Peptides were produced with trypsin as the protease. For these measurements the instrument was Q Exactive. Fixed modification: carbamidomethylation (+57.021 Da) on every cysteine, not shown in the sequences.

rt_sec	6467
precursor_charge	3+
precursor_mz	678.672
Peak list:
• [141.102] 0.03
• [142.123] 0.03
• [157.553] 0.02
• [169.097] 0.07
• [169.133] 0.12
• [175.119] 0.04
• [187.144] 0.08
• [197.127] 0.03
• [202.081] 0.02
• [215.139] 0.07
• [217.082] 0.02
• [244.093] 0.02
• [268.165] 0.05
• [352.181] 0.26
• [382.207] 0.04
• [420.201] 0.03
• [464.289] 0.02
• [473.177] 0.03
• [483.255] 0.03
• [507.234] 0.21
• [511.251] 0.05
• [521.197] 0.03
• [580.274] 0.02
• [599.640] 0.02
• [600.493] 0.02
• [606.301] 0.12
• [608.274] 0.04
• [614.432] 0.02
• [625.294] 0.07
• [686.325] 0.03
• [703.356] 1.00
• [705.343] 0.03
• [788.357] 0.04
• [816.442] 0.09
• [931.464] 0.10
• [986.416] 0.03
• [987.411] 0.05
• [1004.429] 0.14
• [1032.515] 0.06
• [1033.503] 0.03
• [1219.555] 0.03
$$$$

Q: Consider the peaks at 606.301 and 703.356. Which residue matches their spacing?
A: The observed gap, 97.055, agrees with the residue mass of proline (P), 97.053.

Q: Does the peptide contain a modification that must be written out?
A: No modifications to list.

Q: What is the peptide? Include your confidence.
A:
* LTPAVNENYTDIPVSNMR: very strong, 99%

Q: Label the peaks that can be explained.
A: 141.10 is int PA-CO | 169.10 is int PA | 175.12 is y1 | 187.14 is a2 | 197.13 is b2-H2O | 202.08 is int SN | 215.14 is b2 | 217.08 is int TD | 244.09 is int NE | 268.17 is int PAV | 352.18 is y6^2+ | 382.21 is int PAVN | 420.20 is y3 | 464.29 is b5-H2O | 507.23 is y4 | 511.25 is int PAVNE | 521.20 is int NENY | 606.30 is y5 | 625.29 is int PAVNEN | 686.33 is y6-NH3 | 703.36 is y6 | 816.44 is y7 | 931.46 is y8 | 1032.52 is y9

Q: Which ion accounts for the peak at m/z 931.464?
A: m/z 931.464, ion y8, the last 8 residues (DIPVSNMR), charge 1+.

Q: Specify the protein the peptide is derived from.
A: dihydrolipoyllysine-residue acetyltransferase (ECC02_005820, A0A7J6Y4U5, Trypanosoma cruzi), residues 229 to 246 (not unique: other genes encoding it, 1).

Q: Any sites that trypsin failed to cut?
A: Zero.